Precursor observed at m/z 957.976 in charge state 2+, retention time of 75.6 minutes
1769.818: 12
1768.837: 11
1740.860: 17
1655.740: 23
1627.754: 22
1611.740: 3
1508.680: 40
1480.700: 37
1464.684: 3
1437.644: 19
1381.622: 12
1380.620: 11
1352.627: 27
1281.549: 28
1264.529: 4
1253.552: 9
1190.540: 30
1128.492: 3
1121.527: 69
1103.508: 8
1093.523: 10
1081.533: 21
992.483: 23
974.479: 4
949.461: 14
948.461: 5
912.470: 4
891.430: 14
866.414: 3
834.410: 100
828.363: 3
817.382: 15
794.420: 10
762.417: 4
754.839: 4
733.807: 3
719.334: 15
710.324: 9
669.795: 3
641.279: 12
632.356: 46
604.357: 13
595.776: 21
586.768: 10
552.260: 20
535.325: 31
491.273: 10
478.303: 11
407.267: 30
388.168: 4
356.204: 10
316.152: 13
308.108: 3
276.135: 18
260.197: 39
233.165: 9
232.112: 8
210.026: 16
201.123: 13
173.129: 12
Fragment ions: 173.129 (internal IS-CO); 201.123 (internal IS); 260.197 (y2); 276.135 (internal GAF); 316.152 (internal ISD); 356.204 (b3); 388.168 (internal C[Carbamidomethyl]VGA); 407.267 (y3); 478.303 (y4); 535.325 (y5); 552.260 (b10-H2O 2+); 604.357 (a5); 632.356 (b5); 641.279 (b11 2+); 710.324 (b13-H2O 2+); 719.334 (b13 2+); 754.839 (b14 2+); 794.420 (y7); 817.382 (b7-NH3); 834.410 (b7); 891.430 (b8); 949.461 (precursor-NH3 2+); 974.479 (b9-H2O); 992.483 (b9); 1081.533 (y10); 1093.523 (a10); 1103.508 (b10-H2O); 1121.527 (b10); 1253.552 (a11); 1264.529 (b11-NH3); 1281.549 (b11); 1352.627 (a12); 1380.620 (b12); 1381.622 (b12 iso1); 1437.644 (b13); 1508.680 (b14); 1627.754 (a15); 1655.740 (b15); 1768.837 (b16)
Peptide call: RAQYISDGTEC[Carbamidomethyl]VGAFLK - confident
Modifications: carbamidomethylation on C11 | Elemental formula: C83H131N23O27S | Calculated monoisotopic mass: 1913.9305 Da | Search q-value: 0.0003 | Organism: Salmo salar

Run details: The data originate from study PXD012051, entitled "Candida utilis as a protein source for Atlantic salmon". This sample is of Salmo salar origin. Sample conditions: material: blood plasma. Proteolytic enzyme: trypsin. Mass spectrometer: Q Exactive.